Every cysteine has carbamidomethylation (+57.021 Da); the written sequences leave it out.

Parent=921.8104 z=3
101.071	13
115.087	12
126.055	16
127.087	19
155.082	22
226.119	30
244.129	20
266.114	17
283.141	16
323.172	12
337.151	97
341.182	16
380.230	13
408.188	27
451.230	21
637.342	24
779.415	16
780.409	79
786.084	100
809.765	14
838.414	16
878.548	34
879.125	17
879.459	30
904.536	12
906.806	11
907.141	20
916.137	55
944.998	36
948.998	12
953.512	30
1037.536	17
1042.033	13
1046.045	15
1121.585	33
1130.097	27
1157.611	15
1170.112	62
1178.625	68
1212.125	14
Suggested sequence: [-17.0265]-QPQAPPAGQPQGPPRPPQGGRPSRPPQ
P(correct): 0.90
Next best: -
Chemical formula: C120H187N41O35
Calculated mass: 2762.4113 Da
Mass error: -0.7 ppm
Intensity explained: 63%
Bonds covered: 9 of 26
Measured neutral mass: 2762.409 Da
Peak assignments:
101.071: imm Q
127.087: int. GP-CO
155.082: int. GP
226.119: y2-H2O
244.129: y2
283.141: int. GQP
323.172: y3-H2O
337.151: b3
341.182: y3
408.188: b4
451.230: int. PPAGQ
637.342: y12++
809.765: y24+++
916.137: p-NH3+++
944.998: y18-NH3++
953.512: y18++
1037.536: y20-NH3++
1042.033: b21++
1046.045: y20++
1121.585: y22-NH3++
1130.097: y22++
1170.112: y23-NH3++
1178.625: y23++
1212.125: b24++

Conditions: The sample was prepared from Homo sapiens. Sample conditions: material: stimulated saliva; extract: LysC and trypsin digest; method: nano-LC C18 reversed phase, Q Exactive HF, top12 DDA HCD. MS2 fragmentation method: HCD.